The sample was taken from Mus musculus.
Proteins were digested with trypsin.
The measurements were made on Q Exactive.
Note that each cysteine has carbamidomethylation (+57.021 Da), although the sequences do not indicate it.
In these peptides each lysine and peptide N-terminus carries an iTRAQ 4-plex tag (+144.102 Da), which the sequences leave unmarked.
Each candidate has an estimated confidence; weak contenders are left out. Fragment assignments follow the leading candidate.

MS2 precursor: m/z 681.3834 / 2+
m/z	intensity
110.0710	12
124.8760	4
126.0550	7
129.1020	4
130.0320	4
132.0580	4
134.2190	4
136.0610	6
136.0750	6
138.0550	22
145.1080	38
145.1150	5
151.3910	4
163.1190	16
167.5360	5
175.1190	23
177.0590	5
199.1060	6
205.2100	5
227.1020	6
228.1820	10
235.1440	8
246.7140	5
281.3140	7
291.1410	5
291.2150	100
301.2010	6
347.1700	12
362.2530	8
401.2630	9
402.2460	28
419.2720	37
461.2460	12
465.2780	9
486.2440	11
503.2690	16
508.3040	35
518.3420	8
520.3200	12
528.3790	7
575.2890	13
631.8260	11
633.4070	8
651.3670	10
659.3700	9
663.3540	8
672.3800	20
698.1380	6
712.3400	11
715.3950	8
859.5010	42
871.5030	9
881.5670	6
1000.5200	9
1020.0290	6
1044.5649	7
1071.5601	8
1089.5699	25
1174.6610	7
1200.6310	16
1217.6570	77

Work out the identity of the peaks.
mz,ion
291.2150,y1 +K
362.2530,y2 +A
419.2720,y3 +G
520.3200,y4 +T
633.4070,y5 +L
859.5010,y7 +PE
508.3040,y8++ +R
347.1700,b2 +SD
503.2690,b3 +R
1000.5200,b8
1071.5601,b9 +A
401.2630,y3-H2O
402.2460,y3-NH3
486.2440,b3-NH3
712.3400,b5-NH3
672.3800,precursor-H2O++
199.1060,internal PE-CO
227.1020,internal PE
145.1080,tag ion

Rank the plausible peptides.
SDRPELTGAK [99%]